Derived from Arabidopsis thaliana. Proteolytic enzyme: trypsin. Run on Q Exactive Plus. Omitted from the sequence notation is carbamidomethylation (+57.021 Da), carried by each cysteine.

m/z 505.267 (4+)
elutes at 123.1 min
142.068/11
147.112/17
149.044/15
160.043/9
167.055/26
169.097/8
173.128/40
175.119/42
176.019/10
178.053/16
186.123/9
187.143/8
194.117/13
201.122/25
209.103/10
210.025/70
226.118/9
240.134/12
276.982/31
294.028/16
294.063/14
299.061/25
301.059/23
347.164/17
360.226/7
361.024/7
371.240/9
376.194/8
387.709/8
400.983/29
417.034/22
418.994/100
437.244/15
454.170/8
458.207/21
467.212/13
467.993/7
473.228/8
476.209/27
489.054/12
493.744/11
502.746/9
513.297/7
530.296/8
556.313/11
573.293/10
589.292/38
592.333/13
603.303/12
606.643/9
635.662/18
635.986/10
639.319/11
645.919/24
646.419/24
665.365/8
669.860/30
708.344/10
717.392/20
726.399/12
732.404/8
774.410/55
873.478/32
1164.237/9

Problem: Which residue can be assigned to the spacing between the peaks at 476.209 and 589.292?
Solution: Observed 113.083, residue mass 113.084, matched to leucine or isoleucine (L/I).

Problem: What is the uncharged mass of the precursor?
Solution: 2017.039 Da, which is the difference m/z − 1.00728 multiplied by 4.

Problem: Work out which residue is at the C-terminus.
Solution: Arginine, R.

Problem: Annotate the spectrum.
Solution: y1 (175.119) | y3 (347.164) | y4 (476.209) | y5 (589.292) | y6 (717.392) | y7 (774.410) | y7(2+) (387.709) | y8 (873.478) | y8(2+) (437.244) | y13(2+) (669.860) | y14(2+) (726.399) | y15(3+) (530.296) | y18(3+) (606.643) | y19(3+) (635.662) | b2 (201.122) | b10(2+) (473.228) | b12(2+) (573.293) | y4-18 (458.207) | y12-18(2+) (592.333) | b3-18 (240.134) | a2 (173.128)

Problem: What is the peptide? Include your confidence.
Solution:
1. LSGGDHIHAGTVVGKLEGDR | 99%

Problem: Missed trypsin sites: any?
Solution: 1, located after K15.

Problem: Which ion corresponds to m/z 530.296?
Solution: m/z 530.296 is identified as y15(3+), representing the last 15 residues (HIHAGTVVGKLEGDR), charge 3+.